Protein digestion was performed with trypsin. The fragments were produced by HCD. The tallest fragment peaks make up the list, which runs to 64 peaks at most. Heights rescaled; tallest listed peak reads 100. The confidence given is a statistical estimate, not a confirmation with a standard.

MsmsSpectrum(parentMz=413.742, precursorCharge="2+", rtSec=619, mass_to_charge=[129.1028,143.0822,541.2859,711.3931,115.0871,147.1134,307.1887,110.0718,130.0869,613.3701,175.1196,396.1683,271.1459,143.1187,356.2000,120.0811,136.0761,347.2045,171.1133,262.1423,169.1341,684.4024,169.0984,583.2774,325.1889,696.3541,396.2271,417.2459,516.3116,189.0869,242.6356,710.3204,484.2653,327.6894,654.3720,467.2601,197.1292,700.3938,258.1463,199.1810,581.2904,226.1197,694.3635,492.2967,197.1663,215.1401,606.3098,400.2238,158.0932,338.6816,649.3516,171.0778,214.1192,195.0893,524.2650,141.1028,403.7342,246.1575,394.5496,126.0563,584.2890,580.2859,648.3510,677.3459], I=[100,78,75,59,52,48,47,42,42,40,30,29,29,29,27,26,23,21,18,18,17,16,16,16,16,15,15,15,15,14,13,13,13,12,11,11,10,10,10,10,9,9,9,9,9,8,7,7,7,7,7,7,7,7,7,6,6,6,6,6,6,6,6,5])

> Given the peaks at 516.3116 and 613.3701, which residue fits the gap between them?
The residue matching the gap of 97.0585 is proline (P), residue mass 97.0528.

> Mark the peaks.
129.1028 = y1-H2O | 143.0822 = b2 | 115.0871 = a2 | 147.1134 = y1 | 307.1887 = y6 2+ | 130.0869 = y1-NH3 | 613.3701 = y6 | 684.4024 = y7 | 325.1889 = int. PVQ | 396.2271 = int. APVQ | 417.2459 = y4 | 516.3116 = y5 | 467.2601 = int. PVQAA | 400.2238 = y4-NH3 | 214.1192 = b3

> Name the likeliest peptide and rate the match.
AAAPVQAAK [very strong]

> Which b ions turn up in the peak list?
b2 and b3.

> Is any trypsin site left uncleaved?
None present.

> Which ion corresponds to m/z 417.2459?
The peak at m/z 417.2459 comes from y4, that is, the last 4 residues (QAAK), charge 1+.